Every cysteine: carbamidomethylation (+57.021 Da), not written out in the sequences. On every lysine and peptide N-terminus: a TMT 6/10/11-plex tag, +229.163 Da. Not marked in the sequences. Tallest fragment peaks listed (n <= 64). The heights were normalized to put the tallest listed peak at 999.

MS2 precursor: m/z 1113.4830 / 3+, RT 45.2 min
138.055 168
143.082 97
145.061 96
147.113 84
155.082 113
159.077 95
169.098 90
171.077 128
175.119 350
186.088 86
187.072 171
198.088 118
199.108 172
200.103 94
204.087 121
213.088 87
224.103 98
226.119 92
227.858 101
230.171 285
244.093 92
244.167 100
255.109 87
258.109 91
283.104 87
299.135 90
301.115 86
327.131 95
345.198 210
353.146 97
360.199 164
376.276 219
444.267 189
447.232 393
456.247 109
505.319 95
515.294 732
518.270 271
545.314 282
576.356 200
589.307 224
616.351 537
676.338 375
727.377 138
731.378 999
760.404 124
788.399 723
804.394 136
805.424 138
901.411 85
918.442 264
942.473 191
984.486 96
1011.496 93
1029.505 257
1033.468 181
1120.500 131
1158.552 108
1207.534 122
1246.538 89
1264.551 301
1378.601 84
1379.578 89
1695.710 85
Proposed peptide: DVTADGPGSENGDAGAAGSTN[Deamidated]GSSDNQSAASGQR - 0.75; else DVTADGPGSEN[Deamidated]GDAGAAGSTNGSSDNQSAASGQR - 0.15
Positional isomers that this scan does not fully resolve.
Taxon: Drosophila melanogaster
Measured neutral mass: 3337.427 Da
Ion assignments (first sequence):
138.055 168 ?
143.082 97 int AA
145.061 96 int GS
147.113 84 ?
155.082 113 int GP
159.077 95 int SA
169.098 90 ?
171.077 128 ?
175.119 350 y1+
186.088 86 int GQ
187.072 171 int AD
198.088 118 ?
199.108 172 ?
200.103 94 int AGA
204.087 121 ?
213.088 87 ?
224.103 98 ?
226.119 92 ?
227.858 101 ?
230.171 285 intact tag
244.093 92 int EN
244.167 100 ?
255.109 87 ?
258.109 91 ?
283.104 87 int ENG-H2O
299.135 90 int GPGS
301.115 86 int ENG
327.131 95 int DGPG
345.198 210 b1+
353.146 97 ?
360.199 164 y3+
376.276 219 ?
444.267 189 b2+
447.232 393 y4+
456.247 109 ?
505.319 95 ?
515.294 732 ?
518.270 271 y5+
545.314 282 b3+
576.356 200 ?
589.307 224 y6+
616.351 537 b4+
676.338 375 y7+
727.377 138 ?
731.378 999 b5+
760.404 124 a6+
788.399 723 b6+
804.394 136 y8+
805.424 138 ?
901.411 85 y9-NH3+
918.442 264 y9+
942.473 191 b8+
984.486 96 ?
1011.496 93 b9-H2O+
1029.505 257 b9+
1033.468 181 y10+
1120.500 131 y11+
1158.552 108 b10+
1207.534 122 y12+
1246.538 89 y13-H2O+
1264.551 301 y13+
1378.601 84 ?
1379.578 89 y14+
1695.710 85 y18+

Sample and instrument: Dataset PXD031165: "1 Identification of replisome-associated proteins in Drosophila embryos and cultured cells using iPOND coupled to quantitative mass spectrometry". Material from Drosophila melanogaster was analysed. Conditions of this sample: extract: iPOND streptavidin pull-down of EdU-labelled nascent chromatin; multiplexed conditions: EdU pulse and thymidine chase replicates. The peptides result from digestion with trypsin. The data were collected using HCD fragmentation.